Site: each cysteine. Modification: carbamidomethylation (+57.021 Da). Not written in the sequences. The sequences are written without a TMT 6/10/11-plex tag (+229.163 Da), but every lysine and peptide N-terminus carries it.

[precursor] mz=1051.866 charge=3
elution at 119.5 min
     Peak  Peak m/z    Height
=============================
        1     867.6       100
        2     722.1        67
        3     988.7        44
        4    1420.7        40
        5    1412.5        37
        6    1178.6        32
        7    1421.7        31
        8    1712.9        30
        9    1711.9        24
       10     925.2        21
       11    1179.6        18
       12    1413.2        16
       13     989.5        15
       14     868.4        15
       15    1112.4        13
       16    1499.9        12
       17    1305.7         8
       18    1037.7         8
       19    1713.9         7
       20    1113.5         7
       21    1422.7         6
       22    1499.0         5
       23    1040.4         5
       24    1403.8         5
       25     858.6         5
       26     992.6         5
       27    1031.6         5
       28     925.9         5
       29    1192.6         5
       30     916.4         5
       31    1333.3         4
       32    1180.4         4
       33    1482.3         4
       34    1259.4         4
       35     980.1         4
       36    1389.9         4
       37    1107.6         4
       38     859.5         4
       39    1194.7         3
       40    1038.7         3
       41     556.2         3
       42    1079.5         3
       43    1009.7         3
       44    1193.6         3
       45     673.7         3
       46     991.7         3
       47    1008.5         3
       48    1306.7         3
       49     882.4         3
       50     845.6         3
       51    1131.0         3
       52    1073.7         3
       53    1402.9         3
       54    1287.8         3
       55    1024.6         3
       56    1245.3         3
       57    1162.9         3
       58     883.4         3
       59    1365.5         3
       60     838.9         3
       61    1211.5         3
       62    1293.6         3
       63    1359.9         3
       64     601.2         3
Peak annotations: no assignments
Candidate peptides: not identified

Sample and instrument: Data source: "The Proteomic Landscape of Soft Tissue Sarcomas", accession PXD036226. The sample derives from Homo sapiens. The sample: material: formalin-fixed paraffin-embedded tumour tissue; clinical group: soft tissue sarcoma; mixed: 10 sarcoma patient samples plus pooled reference; fraction: high-pH fraction 05. The sample was digested using trypsin. For these measurements the instrument was Orbitrap Fusion Lumos and fragmentation was done by CID. Fragment m/z values are accurate only to about 0.5.